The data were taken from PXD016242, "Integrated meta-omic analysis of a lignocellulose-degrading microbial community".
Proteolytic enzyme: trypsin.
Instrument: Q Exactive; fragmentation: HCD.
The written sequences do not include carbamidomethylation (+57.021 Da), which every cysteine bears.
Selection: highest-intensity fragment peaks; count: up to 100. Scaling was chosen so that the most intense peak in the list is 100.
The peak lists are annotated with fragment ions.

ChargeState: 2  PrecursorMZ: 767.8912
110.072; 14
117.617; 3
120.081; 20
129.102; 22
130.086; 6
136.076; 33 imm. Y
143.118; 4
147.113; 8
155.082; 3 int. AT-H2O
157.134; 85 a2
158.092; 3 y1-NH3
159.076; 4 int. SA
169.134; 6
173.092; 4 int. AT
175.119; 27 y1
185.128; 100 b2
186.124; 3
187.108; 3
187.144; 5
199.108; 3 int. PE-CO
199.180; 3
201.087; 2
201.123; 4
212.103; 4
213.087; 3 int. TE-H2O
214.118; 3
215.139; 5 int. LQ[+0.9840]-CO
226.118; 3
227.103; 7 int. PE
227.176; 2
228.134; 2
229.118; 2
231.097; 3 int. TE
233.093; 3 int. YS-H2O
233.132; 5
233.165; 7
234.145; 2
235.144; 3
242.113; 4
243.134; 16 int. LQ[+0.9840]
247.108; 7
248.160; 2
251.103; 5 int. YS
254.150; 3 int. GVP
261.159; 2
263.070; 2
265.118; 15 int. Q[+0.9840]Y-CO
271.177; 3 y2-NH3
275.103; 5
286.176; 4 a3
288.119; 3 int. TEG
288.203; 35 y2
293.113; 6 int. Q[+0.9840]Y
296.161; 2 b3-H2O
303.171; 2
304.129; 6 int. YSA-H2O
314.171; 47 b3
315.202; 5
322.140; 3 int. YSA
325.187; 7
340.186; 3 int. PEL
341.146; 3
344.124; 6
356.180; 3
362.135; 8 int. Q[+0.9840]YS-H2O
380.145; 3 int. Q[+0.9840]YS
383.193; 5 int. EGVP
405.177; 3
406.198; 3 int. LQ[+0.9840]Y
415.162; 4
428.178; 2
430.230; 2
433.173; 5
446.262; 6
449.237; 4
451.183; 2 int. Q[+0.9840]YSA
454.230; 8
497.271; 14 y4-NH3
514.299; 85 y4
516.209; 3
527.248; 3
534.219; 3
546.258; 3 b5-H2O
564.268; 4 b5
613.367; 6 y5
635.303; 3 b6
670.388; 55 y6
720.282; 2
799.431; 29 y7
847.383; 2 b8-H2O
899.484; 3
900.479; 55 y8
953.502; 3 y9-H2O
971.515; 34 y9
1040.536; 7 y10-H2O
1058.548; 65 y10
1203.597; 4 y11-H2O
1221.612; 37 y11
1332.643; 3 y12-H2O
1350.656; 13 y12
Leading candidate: ALQ[+0.9840]YSATEGVPELR
Reliability: firm
Chemical formula: C67H107N17O24
Calculated mass: 1533.7675 Da
Precursor mass error: +0.2 ppm
Explained intensity: 79%
Backbone bonds with an ion: 11 of 13
Protein match: Aminotransferase, class I (COPRO5265_0556, B5Y814)
Residues: 64-77